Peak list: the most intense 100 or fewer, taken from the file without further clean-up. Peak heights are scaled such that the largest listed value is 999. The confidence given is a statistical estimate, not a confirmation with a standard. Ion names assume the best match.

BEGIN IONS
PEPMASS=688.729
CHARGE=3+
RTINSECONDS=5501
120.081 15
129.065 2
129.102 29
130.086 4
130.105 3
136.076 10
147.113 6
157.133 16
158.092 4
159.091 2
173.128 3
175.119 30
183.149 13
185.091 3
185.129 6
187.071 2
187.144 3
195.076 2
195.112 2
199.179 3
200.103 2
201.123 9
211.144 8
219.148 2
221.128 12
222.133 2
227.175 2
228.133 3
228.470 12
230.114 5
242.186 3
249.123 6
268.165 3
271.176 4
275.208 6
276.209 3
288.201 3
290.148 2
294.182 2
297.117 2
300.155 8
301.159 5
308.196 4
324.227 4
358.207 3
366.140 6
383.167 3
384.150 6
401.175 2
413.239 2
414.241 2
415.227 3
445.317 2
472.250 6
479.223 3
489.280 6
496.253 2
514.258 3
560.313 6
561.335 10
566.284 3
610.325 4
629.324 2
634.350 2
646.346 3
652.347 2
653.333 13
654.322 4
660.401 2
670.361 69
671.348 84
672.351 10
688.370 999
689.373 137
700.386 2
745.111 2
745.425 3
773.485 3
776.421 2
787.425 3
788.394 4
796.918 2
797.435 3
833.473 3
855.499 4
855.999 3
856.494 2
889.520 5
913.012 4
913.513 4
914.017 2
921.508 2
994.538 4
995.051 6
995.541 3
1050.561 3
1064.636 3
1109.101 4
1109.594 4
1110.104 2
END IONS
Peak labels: 120.081: immonium F; 129.102: y(1)-H2O; 130.086: y(1)-NH3; 130.105: y(1)-H2O iso1; 136.076: immonium Y; 147.113: y(1); 294.182: y(2); 561.335: y(5); 646.346: b(11)²⁺; 660.401: y(6); 773.485: y(7); 788.394: b(7); 1064.636: y(9)
Proposed sequence: SDKTLQDIVYKLVPGLFK (0.90)
Share of listed intensity explained: 5%
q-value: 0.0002
Observed mass: 2063.165 Da

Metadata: Taxonomy: Homo sapiens. Experimental condition: strain: HEK-293T; material: nuclear extract; extract: mNeonGreen-Trap immunoprecipitation. The proteins underwent trypsin digestion. Acquisition: HCD on Orbitrap Exploris 480.